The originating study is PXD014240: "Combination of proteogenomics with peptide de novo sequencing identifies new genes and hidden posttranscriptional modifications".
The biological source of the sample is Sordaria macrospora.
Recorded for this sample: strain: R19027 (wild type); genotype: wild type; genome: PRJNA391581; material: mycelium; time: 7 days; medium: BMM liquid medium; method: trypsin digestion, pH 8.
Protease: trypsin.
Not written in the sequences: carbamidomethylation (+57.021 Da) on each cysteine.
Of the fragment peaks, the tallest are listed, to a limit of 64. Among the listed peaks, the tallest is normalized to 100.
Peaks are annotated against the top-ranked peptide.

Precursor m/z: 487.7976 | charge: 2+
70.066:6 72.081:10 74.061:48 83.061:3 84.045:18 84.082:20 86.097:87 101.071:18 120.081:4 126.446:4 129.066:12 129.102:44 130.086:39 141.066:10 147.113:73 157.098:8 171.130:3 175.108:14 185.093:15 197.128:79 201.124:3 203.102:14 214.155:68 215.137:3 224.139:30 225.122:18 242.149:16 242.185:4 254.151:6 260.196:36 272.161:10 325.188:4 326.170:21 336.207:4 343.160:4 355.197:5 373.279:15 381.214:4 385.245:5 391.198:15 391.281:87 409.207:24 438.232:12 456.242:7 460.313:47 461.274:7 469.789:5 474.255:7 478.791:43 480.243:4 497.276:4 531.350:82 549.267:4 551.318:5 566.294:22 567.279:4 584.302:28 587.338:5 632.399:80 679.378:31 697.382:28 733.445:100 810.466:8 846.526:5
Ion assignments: immonium T at 74.061; immonium Q-NH3 at 84.045; immonium K-NH3 at 84.082; immonium L/I at 86.097; a1 at 101.071; y1-H2O at 129.102; y1-NH3 at 130.086; y1 at 147.113; int. TT-CO at 175.108; int. TT-H2O at 185.093; int. LT-H2O at 197.128; int. SL at 201.124; int. TT at 203.102; a2 at 214.155; int. LT at 215.137; b2-H2O at 224.139; b2-NH3 at 225.122; b2 at 242.149; y2-H2O at 242.185; int. ASL-H2O at 254.151; y2 at 260.196; int. ASL at 272.161; b3-H2O at 325.188; b3-NH3 at 326.170; y3 at 373.279; int. ASLL at 385.245; y4 at 460.313; parent-H2O^2 at 478.791; b5-H2O at 497.276; y5 at 531.350; b6-H2O at 584.302; y6 at 632.399; b7-H2O at 697.382; y7 at 733.445; b8-H2O at 810.466; y8 at 846.526
Best match: QLTTASLLK
Conf.: 99%
Formula: C43H79N11O14
Precursor mass error: -0.2 ppm
Share of listed intensity explained: 78%
Neutral mass: 973.581 Da